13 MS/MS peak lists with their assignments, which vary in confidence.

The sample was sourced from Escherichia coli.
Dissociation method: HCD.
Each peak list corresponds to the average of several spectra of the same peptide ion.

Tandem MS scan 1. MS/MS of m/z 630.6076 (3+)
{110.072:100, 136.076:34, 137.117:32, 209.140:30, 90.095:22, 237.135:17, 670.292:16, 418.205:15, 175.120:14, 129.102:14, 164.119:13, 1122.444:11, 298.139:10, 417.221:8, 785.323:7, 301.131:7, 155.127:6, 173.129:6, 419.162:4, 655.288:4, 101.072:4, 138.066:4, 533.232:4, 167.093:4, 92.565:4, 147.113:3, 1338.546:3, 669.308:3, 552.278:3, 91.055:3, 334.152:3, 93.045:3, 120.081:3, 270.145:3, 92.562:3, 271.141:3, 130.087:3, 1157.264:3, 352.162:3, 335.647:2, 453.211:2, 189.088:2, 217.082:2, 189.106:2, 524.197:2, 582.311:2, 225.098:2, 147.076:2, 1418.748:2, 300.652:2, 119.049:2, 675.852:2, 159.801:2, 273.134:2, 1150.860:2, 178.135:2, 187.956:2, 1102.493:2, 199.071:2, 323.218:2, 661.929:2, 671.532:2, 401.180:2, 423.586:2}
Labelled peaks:
175.12,y1
418.21,y3
533.23,y4
670.29,y5
335.65,y5^2
785.32,y6
1122.44,y9
1338.55,y11
237.14,b2
352.16,b3
453.21,b4
552.28,b5
655.29,b6
401.18,y3-17
334.15,b3-18
209.14,a2
189.09,DT-28 internal
199.07,DT-18 internal
217.08,DT internal
417.22,TVCI internal
419.16,DTVC internal
101.07,imm. Q
110.07,imm. H
136.08,imm. Y
Candidates, best first:
  HVDTVCISSYDHDN[+0.9840]QR [firm, 99%]

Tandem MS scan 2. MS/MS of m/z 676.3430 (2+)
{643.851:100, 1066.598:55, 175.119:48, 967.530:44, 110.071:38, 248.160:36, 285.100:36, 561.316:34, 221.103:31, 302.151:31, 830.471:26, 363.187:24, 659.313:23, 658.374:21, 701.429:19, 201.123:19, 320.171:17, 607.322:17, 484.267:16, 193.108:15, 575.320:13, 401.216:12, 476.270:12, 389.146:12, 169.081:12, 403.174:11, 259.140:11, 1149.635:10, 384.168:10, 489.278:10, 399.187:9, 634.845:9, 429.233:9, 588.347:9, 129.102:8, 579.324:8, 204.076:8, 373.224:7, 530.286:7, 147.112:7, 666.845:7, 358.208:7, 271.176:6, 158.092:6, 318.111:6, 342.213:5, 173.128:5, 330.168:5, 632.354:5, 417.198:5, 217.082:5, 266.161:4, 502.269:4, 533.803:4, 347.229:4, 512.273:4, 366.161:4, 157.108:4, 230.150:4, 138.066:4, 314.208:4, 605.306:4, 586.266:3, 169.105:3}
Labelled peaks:
175.12,y1
285.10,b2
384.17,b3
157.11,y1-18
158.09,y1-17
271.18,y2-17
221.10,b2-64
320.17,b3-64
366.16,b3-18
586.27,b5-64
110.07,imm. H
Candidates, best first:
  HM[+15.9949]VHELVSN[+0.9840]LR [good, 90%]

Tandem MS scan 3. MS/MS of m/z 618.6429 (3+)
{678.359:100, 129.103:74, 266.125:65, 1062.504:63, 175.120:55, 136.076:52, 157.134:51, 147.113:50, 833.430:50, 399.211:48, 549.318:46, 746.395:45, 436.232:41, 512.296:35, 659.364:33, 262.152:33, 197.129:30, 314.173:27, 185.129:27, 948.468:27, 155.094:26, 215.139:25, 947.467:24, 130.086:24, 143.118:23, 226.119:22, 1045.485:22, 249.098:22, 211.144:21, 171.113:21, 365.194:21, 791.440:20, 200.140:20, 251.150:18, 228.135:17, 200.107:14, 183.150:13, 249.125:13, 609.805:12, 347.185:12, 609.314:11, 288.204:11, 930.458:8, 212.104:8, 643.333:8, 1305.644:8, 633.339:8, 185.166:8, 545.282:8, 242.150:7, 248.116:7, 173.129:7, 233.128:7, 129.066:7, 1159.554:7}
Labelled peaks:
175.12,y1
262.15,y2
399.21,y3
200.11,y3^2
512.30,y4
659.36,y5
746.40,y6
833.43,y7
266.13,b2
365.19,b3
436.23,b4
549.32,b5
678.36,b6
791.44,b7
1159.55,y10-17
248.12,b2-18
249.10,b2-17
347.19,b3-18
143.12,VA-28 internal
157.13,AL-28 internal
171.11,VA internal
185.13,AL internal
200.14,QV-28 internal
228.14,QV internal
251.15,LH internal
314.17,ALE internal
Candidates, best first:
  HQVALEIN[+0.9840]N[+0.9840]SSFLHSR [firm, 99%]

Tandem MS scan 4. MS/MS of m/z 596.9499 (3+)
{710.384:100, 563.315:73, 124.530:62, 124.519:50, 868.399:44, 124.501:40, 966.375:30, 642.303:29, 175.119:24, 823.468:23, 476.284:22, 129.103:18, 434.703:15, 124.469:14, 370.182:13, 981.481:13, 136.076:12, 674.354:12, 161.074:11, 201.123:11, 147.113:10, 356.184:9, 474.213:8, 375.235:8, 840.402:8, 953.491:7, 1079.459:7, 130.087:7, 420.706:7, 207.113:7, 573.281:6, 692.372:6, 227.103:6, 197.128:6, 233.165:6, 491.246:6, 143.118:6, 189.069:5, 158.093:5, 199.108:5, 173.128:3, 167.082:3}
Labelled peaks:
175.12,y1
375.24,y3
476.28,y4
563.32,y5
710.38,y6
823.47,y7
189.07,b2
474.21,b4
573.28,b5
966.38,b8
1079.46,b9
158.09,y1-17
692.37,y6-18
642.30,b6-98
370.18,b7-98^2
868.40,b8-98
434.70,b8-98^2
981.48,b9-98
491.25,b9-98^2
161.07,a2
173.13,SL-28 internal
199.11,PE-28 internal
201.12,SL internal
227.10,PE internal
Candidates, best first:
  GMERVS[+79.9663]PEIFSTSLR [firm, 99%]

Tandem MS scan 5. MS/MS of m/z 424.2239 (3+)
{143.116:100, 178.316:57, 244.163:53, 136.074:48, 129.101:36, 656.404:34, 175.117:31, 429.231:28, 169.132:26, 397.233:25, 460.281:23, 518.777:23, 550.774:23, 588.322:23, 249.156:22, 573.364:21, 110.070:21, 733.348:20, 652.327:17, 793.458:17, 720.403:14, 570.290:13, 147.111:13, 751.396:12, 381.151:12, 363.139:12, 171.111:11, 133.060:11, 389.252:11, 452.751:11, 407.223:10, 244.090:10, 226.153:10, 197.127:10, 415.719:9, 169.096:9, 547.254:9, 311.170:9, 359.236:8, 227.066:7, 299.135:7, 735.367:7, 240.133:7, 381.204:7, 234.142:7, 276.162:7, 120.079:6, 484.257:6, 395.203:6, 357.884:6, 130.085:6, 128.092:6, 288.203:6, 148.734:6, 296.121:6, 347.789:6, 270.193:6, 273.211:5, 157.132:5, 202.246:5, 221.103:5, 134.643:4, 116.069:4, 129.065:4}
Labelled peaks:
175.12,y1
288.20,y2
460.28,y4
573.36,y5
720.40,y6
429.23,y7^2
550.77,y9^2
171.11,b2
270.19,y2-18
656.40,y6-64
793.46,y7-64
397.23,y7-64^2
484.26,y8-18^2
518.78,y9-64^2
143.12,a2
381.15,DQH internal
110.07,imm. H
Candidates, best first:
  GIDQHM[+15.9949]LATLR [firm, 99%]

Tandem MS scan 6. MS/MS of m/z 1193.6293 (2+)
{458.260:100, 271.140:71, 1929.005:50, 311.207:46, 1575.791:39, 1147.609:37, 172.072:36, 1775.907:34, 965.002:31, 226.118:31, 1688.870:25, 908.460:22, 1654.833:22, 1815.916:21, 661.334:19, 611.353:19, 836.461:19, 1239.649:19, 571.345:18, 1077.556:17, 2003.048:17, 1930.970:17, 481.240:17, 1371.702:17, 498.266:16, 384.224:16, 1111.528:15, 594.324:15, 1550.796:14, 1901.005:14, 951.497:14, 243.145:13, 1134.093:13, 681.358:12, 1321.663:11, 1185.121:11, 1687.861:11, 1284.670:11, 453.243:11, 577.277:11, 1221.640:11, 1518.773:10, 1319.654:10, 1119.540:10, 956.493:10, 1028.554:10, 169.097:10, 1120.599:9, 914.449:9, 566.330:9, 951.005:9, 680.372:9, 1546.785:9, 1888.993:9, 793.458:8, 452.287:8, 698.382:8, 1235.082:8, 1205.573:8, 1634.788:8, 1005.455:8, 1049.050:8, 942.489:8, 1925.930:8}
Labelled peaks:
458.26,y5
571.35,y6
836.46,y8
951.50,y9
1147.61,y11
1284.67,y12
1371.70,y13
1518.77,y14
1575.79,y15
1688.87,y16
1775.91,y17
1888.99,y18
2003.05,y19
172.07,b2
271.14,b3
384.22,b4
498.27,b5
611.35,b6
698.38,b7
1239.65,b12
1550.80,b15
1687.86,b16
1815.92,b17
908.46,b17^2
1929.01,b18
965.00,b18^2
1049.05,b20^2
1077.56,b21^2
1134.09,b22^2
481.24,b5-17
594.32,b6-17
680.37,b7-18
681.36,b7-17
793.46,b8-18
1221.64,b12-18
956.49,b18-17^2
243.15,a3
1901.01,a18
1185.12,parent-17^2
169.10,PA internal
226.12,PAG internal
577.28,PVDHQ internal
Candidates, best first:
  GNVINLSLGFSHPVDHQLPAGIT [firm, 99%]

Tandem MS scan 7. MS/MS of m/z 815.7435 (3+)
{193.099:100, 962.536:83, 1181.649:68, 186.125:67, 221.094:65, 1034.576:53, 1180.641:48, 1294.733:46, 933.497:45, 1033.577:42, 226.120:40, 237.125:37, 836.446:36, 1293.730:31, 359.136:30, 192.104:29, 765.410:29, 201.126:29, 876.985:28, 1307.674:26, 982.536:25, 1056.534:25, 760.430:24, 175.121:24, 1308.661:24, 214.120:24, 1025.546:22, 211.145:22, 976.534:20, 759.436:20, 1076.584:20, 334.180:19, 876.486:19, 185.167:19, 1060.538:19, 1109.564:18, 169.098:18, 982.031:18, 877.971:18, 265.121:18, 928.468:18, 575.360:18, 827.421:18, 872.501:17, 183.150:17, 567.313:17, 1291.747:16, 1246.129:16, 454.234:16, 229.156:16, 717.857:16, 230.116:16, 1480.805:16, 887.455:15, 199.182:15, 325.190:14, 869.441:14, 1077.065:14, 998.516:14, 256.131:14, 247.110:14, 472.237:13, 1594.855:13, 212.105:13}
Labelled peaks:
962.54,y8
1033.58,y9
1180.64,y10
1293.73,y11
1594.86,y13
1056.53,y18^2
221.09,b2
334.18,b3
193.10,a2
1034.58,y9 iso1
1181.65,y10 iso1
1294.73,y11 iso1
Candidates, best first:
  GYISGLMEN[+0.9840]WLFAPQSFDLKK [good, 90%]

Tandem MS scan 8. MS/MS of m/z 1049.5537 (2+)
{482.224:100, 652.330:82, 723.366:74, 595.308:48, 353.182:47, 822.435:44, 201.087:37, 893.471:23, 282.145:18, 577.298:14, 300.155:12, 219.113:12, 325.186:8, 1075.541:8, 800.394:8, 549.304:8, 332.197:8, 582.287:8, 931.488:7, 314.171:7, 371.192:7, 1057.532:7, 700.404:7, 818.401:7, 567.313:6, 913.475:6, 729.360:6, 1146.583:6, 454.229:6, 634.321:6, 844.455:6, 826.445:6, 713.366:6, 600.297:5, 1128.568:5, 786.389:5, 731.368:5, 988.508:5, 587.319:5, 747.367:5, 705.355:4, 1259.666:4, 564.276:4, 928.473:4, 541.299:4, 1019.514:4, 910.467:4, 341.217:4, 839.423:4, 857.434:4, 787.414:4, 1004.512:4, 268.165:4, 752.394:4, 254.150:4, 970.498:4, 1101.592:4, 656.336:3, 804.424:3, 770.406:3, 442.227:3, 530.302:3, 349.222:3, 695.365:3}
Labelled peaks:
705.36,y6
770.41,y14^2
731.37,b8
818.40,b9
541.30,b6-18
656.34,b7-18
713.37,b8-18
800.39,b9-18
Candidates, best first:
  GIGALFDGSVLIYSIC[+57.0215]ASVR [tentative, 60%]

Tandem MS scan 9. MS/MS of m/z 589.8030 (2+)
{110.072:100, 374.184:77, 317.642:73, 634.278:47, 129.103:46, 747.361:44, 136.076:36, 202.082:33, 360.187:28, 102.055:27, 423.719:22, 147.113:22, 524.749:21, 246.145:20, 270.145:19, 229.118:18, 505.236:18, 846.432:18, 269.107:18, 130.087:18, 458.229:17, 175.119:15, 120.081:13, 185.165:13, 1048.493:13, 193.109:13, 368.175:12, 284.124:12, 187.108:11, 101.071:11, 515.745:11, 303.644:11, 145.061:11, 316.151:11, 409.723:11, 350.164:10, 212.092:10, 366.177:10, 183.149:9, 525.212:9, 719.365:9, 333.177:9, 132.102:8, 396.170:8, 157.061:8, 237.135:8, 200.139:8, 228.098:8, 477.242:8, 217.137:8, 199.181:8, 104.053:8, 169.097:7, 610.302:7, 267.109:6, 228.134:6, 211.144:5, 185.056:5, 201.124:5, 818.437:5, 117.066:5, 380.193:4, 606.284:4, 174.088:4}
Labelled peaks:
132.10,y1
246.15,y2
333.18,y3
269.11,b2
368.18,b3
505.24,b4
634.28,b5
317.64,b5^2
747.36,b6
374.18,b6^2
846.43,b7
423.72,b7^2
228.13,y2-18
229.12,y2-17
316.15,y3-17
350.16,b3-18
458.23,b8-18^2
515.75,b9-17^2
477.24,a4
606.28,a5
719.37,a6
818.44,a7
169.10,VS-18 internal
174.09,SN-28 internal
187.11,VS internal
202.08,SN internal
237.14,VH internal
267.11,HE internal
366.18,VHE internal
380.19,HEL internal
102.06,imm. E
104.05,imm. M
110.07,imm. H
Candidates, best first:
  HMVHELVSNL [firm, 99%]

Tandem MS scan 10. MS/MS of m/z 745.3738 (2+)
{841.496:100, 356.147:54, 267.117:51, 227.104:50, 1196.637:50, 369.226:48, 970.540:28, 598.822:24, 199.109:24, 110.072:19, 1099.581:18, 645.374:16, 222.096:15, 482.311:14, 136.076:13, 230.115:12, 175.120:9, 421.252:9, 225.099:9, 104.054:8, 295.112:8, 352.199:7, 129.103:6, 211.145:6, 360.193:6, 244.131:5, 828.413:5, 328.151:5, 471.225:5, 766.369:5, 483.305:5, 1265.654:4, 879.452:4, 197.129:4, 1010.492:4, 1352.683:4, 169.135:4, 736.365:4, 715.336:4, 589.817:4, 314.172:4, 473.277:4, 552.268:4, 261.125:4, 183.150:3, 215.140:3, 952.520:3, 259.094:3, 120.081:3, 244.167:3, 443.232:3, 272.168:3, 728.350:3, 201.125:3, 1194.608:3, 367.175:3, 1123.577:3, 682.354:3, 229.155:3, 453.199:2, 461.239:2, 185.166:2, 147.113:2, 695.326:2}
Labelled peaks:
175.12,y1
695.33,y6
766.37,y7
879.45,y8
1010.49,y9
1123.58,y10
1194.61,y11
1265.65,y12
1352.68,y13
225.10,b2
367.18,b4
736.37,parent-18^2
104.05,imm. M
110.07,imm. H
120.08,imm. F
Candidates, best first:
  HSAALMLAGMQGFR [good, 90%]

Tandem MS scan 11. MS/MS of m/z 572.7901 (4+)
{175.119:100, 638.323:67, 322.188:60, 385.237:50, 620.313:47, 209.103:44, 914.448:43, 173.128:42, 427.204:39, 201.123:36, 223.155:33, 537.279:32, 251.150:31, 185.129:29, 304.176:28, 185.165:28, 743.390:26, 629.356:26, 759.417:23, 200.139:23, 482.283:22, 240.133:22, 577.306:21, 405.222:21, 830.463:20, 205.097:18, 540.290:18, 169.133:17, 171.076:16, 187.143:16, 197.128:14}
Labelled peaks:
175.12,y1
427.20,y3
540.29,y4
914.45,y7
209.10,b2
322.19,b3
537.28,b5
638.32,b6
205.10,y3-18^2
304.18,b3-18
405.22,b4-18
620.31,b6-18
173.13,TV-28 internal
185.13,AL internal
201.12,TV internal
223.16,LH-28 internal
251.15,LH internal
Candidates, best first:
  HALTNTVINLC[+57.0215]HC[+57.0215]TLLHDR [good, 90%]

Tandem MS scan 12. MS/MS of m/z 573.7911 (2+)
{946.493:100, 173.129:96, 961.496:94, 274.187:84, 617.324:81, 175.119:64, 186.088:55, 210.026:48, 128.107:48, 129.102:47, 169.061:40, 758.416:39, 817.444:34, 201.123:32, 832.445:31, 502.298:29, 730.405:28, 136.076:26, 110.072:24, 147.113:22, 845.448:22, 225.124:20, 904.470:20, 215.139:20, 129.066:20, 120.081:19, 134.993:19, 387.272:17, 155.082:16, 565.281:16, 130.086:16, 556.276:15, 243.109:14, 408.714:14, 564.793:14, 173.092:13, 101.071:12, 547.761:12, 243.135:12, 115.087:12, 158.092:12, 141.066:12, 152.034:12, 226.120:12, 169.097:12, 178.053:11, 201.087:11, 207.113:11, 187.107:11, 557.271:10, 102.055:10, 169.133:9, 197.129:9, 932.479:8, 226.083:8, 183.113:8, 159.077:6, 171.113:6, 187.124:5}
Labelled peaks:
175.12,y1
274.19,y2
387.27,y3
502.30,y4
617.32,y5
730.41,y6
817.44,y7
904.47,y8
961.50,y9
186.09,b2
243.11,b3
169.06,b2-17
226.08,b3-17
158.09,a2
565.28,parent-17^2
101.07,imm. Q
Candidates, best first:
  GQGSSLN[+0.9840]DLVR [firm, 99%]

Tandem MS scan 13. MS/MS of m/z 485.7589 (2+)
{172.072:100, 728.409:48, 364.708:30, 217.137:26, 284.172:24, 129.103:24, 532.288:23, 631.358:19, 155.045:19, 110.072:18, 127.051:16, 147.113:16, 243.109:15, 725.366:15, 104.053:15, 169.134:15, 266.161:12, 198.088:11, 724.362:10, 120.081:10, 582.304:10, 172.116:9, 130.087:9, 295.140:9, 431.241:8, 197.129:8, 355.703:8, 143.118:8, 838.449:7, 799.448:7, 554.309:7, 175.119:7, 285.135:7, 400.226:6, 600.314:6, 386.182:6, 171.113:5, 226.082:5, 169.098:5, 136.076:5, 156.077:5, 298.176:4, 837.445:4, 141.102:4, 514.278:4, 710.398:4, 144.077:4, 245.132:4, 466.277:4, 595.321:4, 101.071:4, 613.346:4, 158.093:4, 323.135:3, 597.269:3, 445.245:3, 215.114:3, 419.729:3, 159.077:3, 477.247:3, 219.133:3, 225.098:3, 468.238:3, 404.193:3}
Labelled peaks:
147.11,y1
284.17,y2
431.24,y3
532.29,y4
631.36,y5
728.41,y6
364.71,y6^2
799.45,y7
400.23,y7^2
172.07,b2
243.11,b3
129.10,y1-18
130.09,y1-17
266.16,y2-18
514.28,y4-18
613.35,y5-18
710.40,y6-18
355.70,y6-18^2
155.05,b2-17
225.10,b3-18
226.08,b3-17
323.14,b4-17
404.19,b8-17^2
144.08,a2
215.11,a3
477.25,parent-17^2
141.10,AP-28 internal
169.10,AP internal
169.13,PV-28 internal
197.13,PV internal
285.14,FH internal
298.18,PVT internal
386.18,TFH internal
445.25,PVTF internal
582.30,PVTFH internal
110.07,imm. H
120.08,imm. F
Candidates, best first:
  GNAPVTFHK [firm, 99%]